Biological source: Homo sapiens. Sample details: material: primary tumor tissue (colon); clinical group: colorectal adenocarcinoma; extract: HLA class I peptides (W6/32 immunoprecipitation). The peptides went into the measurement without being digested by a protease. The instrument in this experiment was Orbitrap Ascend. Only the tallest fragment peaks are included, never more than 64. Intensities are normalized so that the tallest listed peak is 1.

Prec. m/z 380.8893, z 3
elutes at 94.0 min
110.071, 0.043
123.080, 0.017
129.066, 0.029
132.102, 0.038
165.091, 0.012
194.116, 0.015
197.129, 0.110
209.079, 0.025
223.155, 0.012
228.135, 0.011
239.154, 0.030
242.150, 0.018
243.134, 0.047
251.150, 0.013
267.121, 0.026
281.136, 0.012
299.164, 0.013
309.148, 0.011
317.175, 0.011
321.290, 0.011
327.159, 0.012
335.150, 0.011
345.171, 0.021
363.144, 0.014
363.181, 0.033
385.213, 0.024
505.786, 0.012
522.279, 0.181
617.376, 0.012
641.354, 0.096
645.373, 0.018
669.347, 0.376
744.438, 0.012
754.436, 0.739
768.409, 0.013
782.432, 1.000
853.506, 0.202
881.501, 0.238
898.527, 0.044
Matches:
1) HLRDFLVQI (99%)
Calculated monoisotopic mass: 1139.6451 Da
Precursor error: +0.8 ppm
Protein match: Exportin-1 (XPO1, O14980)
Protein positions: 1014-1022
Protein's organism: Homo sapiens
Peak labels: b(6) at 782.432, a(6) at 754.436, b(5) at 669.347, b(7) at 881.501, a(7) at 853.506, b(4) at 522.279, a(5) at 641.354, y(2)-NH3 at 243.134, immonium H at 110.071, y(1) at 132.102, y(2)-H2O at 242.150, b(2) at 251.150, a(2) at 223.155, int. VQ at 228.135